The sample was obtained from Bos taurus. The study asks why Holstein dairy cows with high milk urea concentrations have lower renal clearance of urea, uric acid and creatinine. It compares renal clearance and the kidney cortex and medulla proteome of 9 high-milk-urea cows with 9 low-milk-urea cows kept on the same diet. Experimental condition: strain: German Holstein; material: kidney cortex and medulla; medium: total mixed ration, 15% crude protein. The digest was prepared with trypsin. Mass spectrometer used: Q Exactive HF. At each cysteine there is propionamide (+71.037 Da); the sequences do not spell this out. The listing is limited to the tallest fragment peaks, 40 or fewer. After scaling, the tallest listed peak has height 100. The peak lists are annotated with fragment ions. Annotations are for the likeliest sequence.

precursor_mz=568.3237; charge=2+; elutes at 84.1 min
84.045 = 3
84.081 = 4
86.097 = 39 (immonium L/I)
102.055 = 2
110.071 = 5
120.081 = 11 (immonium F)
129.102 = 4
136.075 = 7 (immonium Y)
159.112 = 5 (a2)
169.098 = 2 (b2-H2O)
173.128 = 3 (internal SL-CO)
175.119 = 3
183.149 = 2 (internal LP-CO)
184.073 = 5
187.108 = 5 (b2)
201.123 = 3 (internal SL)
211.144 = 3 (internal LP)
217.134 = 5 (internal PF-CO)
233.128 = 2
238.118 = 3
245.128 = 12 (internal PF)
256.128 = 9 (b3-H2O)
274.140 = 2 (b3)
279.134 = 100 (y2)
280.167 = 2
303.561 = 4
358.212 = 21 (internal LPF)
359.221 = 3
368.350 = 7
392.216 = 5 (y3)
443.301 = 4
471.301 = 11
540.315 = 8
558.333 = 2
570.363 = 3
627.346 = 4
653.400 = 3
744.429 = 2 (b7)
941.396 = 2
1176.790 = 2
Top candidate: VSSLPFLLPY (confidence 55%) / other (confidence 45%)